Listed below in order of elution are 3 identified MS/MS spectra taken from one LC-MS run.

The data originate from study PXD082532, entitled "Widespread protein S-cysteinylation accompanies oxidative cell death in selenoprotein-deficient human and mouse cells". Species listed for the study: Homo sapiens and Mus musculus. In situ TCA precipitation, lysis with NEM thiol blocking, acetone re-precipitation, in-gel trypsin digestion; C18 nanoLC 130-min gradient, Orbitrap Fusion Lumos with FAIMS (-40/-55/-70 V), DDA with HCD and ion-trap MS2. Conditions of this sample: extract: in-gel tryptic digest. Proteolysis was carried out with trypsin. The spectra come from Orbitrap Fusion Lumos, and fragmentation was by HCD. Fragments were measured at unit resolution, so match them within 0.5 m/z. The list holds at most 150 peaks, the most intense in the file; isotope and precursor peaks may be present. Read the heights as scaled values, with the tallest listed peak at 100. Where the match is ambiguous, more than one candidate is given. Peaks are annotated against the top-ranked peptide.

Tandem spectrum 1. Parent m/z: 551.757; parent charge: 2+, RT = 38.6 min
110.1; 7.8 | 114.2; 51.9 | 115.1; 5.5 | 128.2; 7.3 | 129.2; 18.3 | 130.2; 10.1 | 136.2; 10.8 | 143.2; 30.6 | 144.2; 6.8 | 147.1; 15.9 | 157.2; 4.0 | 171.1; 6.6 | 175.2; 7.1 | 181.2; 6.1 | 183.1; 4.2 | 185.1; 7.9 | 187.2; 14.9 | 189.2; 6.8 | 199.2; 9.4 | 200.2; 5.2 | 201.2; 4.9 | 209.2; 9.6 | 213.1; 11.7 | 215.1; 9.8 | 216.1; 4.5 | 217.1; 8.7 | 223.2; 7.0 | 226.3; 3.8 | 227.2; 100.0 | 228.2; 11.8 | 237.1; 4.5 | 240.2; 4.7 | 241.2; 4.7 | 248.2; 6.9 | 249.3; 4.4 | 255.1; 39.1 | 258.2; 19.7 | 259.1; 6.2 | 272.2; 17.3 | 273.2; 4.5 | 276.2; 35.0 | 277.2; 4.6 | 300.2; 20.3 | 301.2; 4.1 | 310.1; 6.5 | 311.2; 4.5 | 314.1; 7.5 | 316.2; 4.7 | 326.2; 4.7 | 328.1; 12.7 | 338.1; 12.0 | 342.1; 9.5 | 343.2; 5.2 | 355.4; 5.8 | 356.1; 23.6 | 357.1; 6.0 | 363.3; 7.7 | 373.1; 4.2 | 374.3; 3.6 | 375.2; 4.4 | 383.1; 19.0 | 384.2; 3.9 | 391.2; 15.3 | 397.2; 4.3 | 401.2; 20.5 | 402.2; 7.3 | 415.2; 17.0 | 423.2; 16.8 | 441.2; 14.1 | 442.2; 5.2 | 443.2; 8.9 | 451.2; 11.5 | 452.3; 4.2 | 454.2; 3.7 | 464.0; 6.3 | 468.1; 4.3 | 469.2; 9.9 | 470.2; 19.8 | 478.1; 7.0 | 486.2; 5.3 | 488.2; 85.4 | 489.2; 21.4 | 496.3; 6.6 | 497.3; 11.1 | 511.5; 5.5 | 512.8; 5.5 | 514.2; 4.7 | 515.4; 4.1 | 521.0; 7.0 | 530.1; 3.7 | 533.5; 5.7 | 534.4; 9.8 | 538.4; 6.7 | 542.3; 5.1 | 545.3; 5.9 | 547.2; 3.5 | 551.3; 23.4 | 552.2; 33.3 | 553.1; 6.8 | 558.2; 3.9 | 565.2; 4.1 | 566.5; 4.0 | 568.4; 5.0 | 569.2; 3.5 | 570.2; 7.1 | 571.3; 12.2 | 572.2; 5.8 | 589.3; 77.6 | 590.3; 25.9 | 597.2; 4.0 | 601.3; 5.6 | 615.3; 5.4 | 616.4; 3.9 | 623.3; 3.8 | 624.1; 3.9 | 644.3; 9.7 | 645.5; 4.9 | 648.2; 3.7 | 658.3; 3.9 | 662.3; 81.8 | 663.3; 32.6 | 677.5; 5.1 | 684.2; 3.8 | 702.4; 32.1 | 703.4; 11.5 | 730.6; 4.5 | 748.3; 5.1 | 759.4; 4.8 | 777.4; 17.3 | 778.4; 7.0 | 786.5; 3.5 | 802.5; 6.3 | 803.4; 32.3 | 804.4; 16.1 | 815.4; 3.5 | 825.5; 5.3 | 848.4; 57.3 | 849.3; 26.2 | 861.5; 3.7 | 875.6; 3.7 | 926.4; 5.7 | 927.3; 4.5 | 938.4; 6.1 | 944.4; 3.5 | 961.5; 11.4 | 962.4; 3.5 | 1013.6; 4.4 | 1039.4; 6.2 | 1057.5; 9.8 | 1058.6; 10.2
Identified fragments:
| m/z | ion |
|---|---|
| 147.1 | y1 |
| 276.2 | y2 |
| 391.2 | y3 |
| 488.2 | y4 |
| 589.3 | y5 |
| 702.4 | y6 |
| 803.4 | y7 |
| 300.2 | b2 |
| 401.2 | b3 |
| 514.2 | b4 |
| 615.3 | b5 |
| 129.2 | y1-H2O |
| 470.2 | y4-H2O |
| 571.3 | y5-H2O |
| 383.1 | b3-H2O |
| 496.3 | b4-H2O |
| 938.4 | b8-H2O |
| 272.2 | a2 |
| 384.2 | b3-H2O isotope |
| 489.2 | y4 isotope |
| 590.3 | y5 isotope |
| 703.4 | y6 isotope |
| 804.4 | y7 isotope |
Putative peptide: C[+125.0477]ATITPDEK (0.99)
Bond coverage: 7 of 8
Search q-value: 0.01

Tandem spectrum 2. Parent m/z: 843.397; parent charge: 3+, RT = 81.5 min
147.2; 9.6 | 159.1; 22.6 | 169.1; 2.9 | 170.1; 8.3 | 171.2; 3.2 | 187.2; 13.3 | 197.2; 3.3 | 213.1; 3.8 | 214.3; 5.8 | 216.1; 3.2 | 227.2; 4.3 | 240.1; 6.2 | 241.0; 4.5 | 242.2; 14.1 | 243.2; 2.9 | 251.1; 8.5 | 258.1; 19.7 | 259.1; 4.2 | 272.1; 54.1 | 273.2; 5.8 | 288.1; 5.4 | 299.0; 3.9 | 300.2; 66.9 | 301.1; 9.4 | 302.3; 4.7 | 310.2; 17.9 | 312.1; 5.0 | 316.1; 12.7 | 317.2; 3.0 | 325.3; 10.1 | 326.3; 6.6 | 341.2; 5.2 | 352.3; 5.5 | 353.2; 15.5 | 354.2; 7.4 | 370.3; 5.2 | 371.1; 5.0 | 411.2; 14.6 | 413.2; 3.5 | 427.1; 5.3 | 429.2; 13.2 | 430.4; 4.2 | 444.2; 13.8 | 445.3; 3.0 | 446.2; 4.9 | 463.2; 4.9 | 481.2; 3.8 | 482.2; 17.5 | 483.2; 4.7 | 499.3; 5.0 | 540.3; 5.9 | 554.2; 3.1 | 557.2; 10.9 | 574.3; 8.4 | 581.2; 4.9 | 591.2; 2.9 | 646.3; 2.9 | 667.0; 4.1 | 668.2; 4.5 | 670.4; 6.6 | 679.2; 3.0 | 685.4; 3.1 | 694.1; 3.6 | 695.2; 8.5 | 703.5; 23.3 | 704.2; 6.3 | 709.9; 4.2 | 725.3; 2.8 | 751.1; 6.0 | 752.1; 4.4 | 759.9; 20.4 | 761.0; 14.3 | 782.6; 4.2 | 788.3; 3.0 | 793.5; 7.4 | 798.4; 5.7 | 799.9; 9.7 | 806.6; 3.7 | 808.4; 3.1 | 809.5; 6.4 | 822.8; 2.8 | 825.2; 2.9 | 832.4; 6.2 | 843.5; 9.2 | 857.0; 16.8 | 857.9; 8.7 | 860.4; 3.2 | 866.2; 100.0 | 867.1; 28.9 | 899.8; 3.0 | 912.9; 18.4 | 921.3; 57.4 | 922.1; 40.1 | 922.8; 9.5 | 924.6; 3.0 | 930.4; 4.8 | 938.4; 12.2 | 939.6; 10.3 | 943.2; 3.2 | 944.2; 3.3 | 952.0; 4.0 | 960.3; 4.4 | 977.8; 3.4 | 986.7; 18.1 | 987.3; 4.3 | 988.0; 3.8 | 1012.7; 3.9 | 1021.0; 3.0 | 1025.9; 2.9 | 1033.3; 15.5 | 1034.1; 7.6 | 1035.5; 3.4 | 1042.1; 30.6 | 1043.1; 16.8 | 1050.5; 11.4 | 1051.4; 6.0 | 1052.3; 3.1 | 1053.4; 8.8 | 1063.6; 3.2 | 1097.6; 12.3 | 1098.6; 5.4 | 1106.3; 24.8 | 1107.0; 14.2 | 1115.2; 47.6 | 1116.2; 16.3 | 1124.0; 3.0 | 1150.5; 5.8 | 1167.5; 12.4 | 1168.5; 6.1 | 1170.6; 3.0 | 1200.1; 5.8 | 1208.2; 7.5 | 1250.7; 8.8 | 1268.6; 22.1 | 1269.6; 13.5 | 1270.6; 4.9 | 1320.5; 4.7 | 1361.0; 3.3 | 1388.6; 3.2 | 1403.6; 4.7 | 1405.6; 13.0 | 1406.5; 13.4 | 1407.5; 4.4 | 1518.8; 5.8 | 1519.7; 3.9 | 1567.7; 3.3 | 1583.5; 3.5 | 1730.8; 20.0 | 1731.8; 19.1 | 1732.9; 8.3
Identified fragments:
| m/z | ion |
|---|---|
| 147.2 | y1 |
| 310.2 | y2 |
| 411.2 | y3 |
| 482.2 | y4 |
| 581.2 | y5 |
| 938.4 | y7 |
| 1053.4 | y8 |
| 1167.5 | y9 |
| 1268.6 | y10 |
| 1405.6 | y11 |
| 703.5 | y11 2+ |
| 1518.8 | y12 |
| 759.9 | y12 2+ |
| 1730.8 | y14 |
| 866.2 | y14 2+ |
| 986.7 | y16 2+ |
| 1115.2 | y18 2+ |
| 1208.2 | y19 2+ |
| 300.2 | b2 |
| 429.2 | b3 |
| 557.2 | b4 |
| 670.4 | b5 |
| 798.4 | b6 |
| 860.4 | b14 2+ |
| 1035.5 | y8-H2O |
| 1150.5 | y9-NH3 |
| 857.0 | y14-H2O 2+ |
| 272.1 | a2 |
| 1050.5 | y17 2+ or b17-H2O 2+ |
| 159.1 | Imm-W |
| 430.4 | b3 isotope |
| 483.2 | y4 isotope |
| 1168.5 | y9 isotope |
| 1269.6 | y10 isotope |
| 1406.5 | y11 isotope |
| 1519.7 | y12 isotope |
| 1731.8 | y14 isotope |
Putative peptide: IWEQIQPDLHTNDEC[+125.0477]VATYK (0.99)
Bond coverage: 18 of 19
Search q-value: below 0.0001

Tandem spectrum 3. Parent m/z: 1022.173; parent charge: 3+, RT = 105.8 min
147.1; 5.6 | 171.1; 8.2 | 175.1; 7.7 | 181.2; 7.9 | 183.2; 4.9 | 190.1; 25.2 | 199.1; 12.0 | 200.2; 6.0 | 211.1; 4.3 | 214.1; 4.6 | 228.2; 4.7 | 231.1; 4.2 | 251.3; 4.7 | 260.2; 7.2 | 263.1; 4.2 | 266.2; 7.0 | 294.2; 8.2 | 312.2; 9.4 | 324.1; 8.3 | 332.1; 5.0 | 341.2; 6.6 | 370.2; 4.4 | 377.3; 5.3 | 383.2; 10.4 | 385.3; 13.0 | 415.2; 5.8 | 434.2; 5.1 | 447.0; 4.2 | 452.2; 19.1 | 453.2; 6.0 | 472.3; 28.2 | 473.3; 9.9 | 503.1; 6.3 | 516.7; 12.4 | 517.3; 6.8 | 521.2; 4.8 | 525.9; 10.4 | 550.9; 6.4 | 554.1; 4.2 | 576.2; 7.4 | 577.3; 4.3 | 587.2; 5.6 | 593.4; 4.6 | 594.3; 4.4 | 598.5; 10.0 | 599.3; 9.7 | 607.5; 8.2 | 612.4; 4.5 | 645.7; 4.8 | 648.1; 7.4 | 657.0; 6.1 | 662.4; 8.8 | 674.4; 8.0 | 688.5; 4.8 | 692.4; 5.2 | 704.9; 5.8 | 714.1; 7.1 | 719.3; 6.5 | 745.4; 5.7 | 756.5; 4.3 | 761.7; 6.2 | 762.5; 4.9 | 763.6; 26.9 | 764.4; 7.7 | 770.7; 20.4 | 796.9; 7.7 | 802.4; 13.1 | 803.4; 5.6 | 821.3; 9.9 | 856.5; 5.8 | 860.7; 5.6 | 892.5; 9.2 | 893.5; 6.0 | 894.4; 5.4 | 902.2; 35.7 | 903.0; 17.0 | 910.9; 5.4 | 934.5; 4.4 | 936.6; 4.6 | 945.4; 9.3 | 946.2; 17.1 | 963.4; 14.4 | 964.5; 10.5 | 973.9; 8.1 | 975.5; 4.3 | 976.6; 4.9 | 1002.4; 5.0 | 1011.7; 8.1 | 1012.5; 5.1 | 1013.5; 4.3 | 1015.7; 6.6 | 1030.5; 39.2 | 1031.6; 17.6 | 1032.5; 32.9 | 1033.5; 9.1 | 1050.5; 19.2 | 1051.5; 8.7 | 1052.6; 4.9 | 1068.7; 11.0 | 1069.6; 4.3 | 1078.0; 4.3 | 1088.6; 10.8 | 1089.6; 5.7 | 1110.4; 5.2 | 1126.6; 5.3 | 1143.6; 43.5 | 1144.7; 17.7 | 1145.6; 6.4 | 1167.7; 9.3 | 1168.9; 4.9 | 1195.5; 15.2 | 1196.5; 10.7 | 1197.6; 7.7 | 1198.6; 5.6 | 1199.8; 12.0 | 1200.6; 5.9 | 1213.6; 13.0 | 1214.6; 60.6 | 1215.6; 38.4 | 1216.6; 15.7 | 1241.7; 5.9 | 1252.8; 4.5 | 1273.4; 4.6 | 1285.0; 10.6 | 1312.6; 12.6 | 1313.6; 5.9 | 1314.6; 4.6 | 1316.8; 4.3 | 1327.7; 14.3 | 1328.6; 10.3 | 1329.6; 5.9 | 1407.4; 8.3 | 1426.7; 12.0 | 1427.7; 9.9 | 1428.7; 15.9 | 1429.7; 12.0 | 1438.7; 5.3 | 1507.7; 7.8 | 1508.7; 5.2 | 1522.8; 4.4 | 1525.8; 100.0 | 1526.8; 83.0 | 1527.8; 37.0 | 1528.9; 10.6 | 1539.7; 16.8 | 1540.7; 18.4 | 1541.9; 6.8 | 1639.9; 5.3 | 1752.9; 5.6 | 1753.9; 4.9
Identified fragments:
| m/z | ion |
|---|---|
| 175.1 | y1 |
| 385.3 | y3 |
| 472.3 | y4 |
| 587.2 | y5 |
| 294.2 | y5 2+ |
| 688.5 | y6 |
| 802.4 | y7 |
| 1030.5 | y8 |
| 1143.6 | y9 |
| 1214.6 | y10 |
| 1327.7 | y11 |
| 1428.7 | y12 |
| 1525.8 | y13 |
| 763.6 | y13 2+ |
| 1752.9 | y15 |
| 324.1 | b3 |
| 452.2 | b4 |
| 662.4 | b6 |
| 892.5 | b8 |
| 963.4 | b9 |
| 1050.5 | b10 |
| 525.9 | b10 2+ |
| 1213.6 | b11 |
| 607.5 | b11 2+ |
| 1312.6 | b12 |
| 1426.7 | b13 |
| 1539.7 | b14 |
| 770.7 | b14 2+ |
| 1126.6 | y9-NH3 |
| 434.2 | b4-H2O |
| 745.4 | b7-H2O |
| 945.4 | b9-H2O |
| 1032.5 | b10-H2O |
| 1195.5 | b11-H2O |
| 453.2 | b4 isotope |
| 473.3 | y4 isotope |
| 803.4 | y7 isotope |
| 893.5 | b8 isotope |
| 964.5 | b9 isotope |
| 1031.6 | y8 isotope |
| 1144.7 | y9 isotope |
| 1215.6 | y10 isotope |
| 1313.6 | b12 isotope |
| 1328.6 | y11 isotope |
| 1427.7 | b13 isotope |
| 1429.7 | y12 isotope |
| 1526.8 | y13 isotope |
| 1540.7 | b14 isotope |
| 1753.9 | y15 isotope |
Putative peptide: ADHQPLTEASYVNLPTIALC[+125.0477]NTDSPLR (0.99)
Bond coverage: 21 of 26
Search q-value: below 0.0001